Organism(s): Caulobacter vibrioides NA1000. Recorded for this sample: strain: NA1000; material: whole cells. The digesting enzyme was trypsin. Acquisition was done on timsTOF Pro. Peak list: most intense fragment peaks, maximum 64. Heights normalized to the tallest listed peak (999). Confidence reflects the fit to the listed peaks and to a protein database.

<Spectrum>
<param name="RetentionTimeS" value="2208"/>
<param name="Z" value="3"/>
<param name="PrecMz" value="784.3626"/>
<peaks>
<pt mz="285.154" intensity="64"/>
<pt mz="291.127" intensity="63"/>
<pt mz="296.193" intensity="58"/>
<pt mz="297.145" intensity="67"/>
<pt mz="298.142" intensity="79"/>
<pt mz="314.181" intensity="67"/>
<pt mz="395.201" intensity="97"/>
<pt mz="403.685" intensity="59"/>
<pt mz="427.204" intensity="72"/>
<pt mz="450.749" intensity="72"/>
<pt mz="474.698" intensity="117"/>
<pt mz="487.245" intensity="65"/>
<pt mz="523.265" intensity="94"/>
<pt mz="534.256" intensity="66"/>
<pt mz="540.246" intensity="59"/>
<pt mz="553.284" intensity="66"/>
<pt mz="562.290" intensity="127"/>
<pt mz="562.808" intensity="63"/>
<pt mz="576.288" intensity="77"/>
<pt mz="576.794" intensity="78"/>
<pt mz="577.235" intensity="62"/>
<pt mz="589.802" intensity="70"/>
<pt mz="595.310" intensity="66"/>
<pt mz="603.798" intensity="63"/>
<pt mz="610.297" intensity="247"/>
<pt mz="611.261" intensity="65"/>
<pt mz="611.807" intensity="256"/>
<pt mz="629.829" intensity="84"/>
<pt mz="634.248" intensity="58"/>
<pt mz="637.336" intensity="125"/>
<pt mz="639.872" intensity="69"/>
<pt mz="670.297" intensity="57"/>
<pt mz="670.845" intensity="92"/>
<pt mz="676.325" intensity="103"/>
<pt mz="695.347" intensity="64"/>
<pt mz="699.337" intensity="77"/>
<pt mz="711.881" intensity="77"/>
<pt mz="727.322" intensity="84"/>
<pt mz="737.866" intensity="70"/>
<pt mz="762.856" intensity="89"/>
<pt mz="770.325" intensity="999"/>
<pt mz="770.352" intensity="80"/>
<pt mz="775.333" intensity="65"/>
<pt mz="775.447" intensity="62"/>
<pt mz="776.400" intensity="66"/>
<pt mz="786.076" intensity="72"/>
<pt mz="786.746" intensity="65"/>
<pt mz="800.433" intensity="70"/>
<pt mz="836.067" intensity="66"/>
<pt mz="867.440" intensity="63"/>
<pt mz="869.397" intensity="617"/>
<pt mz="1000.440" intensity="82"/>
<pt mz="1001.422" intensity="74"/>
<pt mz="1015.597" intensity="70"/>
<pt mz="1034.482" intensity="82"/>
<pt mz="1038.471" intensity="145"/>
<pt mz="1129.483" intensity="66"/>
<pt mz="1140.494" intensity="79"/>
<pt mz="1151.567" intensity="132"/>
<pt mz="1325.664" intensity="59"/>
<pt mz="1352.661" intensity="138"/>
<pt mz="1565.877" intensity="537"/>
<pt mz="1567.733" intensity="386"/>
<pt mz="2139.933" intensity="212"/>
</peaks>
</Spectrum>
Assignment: VITDAHQTDGLAEMVC[Carbamidomethyl]SNSFR 90%
Modifications: carbamidomethylation on C16; Theoretical neutral mass: 2350.0682 Da; Explained intensity: 40%; Bonds covered: 9 of 20; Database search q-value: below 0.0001; Order not shown by the fragments: V1-H6, Q7-G10, N18-R21
Labelled peaks: 296.193: b3-H2O; 523.265: y4; 576.288: b11++; 576.794: b11++ isotope; 610.297: y5; 611.807: b12++; 637.336: b6; 676.325: b13++; 770.325: y6; 869.397: y7; 1000.440: y8; 1038.471: b10; 1129.483: y9; 1151.567: b11